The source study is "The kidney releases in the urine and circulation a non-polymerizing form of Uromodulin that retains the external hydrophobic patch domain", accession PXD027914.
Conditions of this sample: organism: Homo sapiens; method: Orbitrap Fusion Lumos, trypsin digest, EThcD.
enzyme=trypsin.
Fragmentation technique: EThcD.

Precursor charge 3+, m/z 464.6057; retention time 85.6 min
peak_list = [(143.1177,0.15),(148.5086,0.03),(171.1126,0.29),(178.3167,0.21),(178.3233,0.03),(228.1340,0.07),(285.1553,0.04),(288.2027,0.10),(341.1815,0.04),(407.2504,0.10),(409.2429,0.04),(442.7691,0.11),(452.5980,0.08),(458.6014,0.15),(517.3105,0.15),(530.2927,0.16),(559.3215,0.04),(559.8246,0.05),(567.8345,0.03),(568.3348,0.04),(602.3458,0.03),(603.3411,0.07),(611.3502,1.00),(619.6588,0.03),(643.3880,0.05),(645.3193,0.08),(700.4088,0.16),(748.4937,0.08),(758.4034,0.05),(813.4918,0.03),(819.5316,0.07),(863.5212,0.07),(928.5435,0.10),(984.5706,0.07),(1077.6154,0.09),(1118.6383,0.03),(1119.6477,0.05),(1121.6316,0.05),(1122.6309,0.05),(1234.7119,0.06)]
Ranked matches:
1. AVSTPGDILLHIR, probability 90%
2. AVSTPGDLLLHIR, probability 10%
These differ only by I and L, which have the same mass.
Molecular formula: C62H106N18O18
Bond coverage: 9 of 12
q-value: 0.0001
Neutral mass: 1390.795 Da
Order not fixed by the main ion series: A1-V2, P5-G6
Peak annotations for the leading candidate:
- y2, 288.2027
- y9 2+, 517.3105
- y10 2+, 567.8345
- y11 2+, 611.3502
- z3, 409.2429
- z6, 748.4937
- z7, 863.5212
- z10, 1118.6383
- z10 2+, 559.8246
- z11 2+, 603.3411
- b2, 171.1126
- c6, 530.2927
- c7, 645.3193
- c8, 758.4034
- c10, 984.5706
- c11, 1121.6316
- c12, 1234.7119
- y3-H2O, 407.2504
- y10-NH3 2+, 559.3215
- y11-H2O 2+, 602.3458
- z10+H, 1119.6477
- b4-H2O, 341.1815
- a2, 143.1177
- parent-H2O 3+, 458.6014
- y10 2+ isotope, 568.3348
- c11 isotope, 1122.6309